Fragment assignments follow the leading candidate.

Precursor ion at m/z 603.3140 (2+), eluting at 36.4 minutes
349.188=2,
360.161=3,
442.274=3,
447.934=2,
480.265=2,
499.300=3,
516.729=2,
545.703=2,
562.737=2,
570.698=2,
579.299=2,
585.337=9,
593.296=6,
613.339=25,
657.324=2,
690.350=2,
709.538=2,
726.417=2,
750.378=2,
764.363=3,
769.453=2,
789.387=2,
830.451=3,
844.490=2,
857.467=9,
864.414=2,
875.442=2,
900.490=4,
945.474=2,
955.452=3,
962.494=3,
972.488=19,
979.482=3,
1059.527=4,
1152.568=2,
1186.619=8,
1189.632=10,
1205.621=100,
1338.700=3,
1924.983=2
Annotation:
- y5, 593.296
- y7, 764.363
- y9, 962.494
- b4, 442.274
- b5, 499.300
- b6, 613.339
- b8, 857.467
- b9, 972.488
- b10, 1059.527
- y9-NH3, 945.474
- b9-NH3, 955.452
Best candidate: SRVVGNPFDSK, 0.99
Calculated monoisotopic mass: 1204.6200 Da
Error: -5.5 ppm
Matched intensity: 31%
Backbone bonds with an ion: 7 of 10
From protein: Aldehyde dehydrogenase, mitochondrial (ALDH2, P05091)
Protein positions: 345-355
Protein's organism: Homo sapiens
Neutral mass: 1204.613 Da
Residues the ladder does not order: S1-R2, P7-F8

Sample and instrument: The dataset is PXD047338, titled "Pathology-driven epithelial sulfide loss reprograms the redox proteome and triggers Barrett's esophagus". Species: Homo sapiens. Conditions of this sample: material: esophageal biopsy. Digestion protease: trypsin. Instrument of acquisition: timsTOF Pro 2.